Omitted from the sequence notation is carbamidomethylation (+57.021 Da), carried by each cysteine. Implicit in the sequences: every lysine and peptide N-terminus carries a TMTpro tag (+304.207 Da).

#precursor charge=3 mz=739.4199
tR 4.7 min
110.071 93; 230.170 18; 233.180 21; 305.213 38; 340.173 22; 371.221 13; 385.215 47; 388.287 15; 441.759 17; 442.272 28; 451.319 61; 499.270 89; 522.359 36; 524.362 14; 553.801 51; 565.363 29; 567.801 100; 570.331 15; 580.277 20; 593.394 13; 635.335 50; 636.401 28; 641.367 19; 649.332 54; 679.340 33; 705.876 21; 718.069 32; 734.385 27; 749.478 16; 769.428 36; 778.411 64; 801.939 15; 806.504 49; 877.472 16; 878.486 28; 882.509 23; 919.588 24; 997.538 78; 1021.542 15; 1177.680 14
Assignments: 451.32 is y_1 +K; 565.36 is y_2 +N; 636.40 is y_3 +A; 749.48 is y_4 +L; 806.50 is y_5 +G; 919.59 is y_6 +L; 442.27 is b_1 +H; 570.33 is b_2 +Q; 641.37 is b_3 +A; 769.43 is b_4 +Q; 385.22 is b_4²⁺; 882.51 is b_5 +I; 441.76 is b_5²⁺; 997.54 is b_6 +D; 499.27 is b_6²⁺; 567.80 is b_7²⁺ +H; 649.33 is b_8²⁺ +Y; 705.88 is b_9²⁺ +L; 734.39 is b_10²⁺ +G; 110.07 is imm(H); 305.21 is whole tag
Sequence: HQAQIDHYLGLANK
Estimated confidence: secure
Could also be: none
Molecular formula: C87[13C]14H160N24[15N]4O27; Explained intensity: 65%; Bond coverage: 13 of 13; Protein: Reticulon-4 (RTN4, Q9NQC3); Residues: 1158-1171; Species: Homo sapiens; Order not fixed by the main ion series: none

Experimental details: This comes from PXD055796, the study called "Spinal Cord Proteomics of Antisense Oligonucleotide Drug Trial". Sample origin: Homo sapiens. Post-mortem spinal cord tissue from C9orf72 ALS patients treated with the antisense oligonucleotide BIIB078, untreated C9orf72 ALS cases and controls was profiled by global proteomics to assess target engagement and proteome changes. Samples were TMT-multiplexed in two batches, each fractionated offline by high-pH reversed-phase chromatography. Proteolytic enzyme: trypsin. The instrument was Orbitrap Astral, and the fragmentation method was HCD.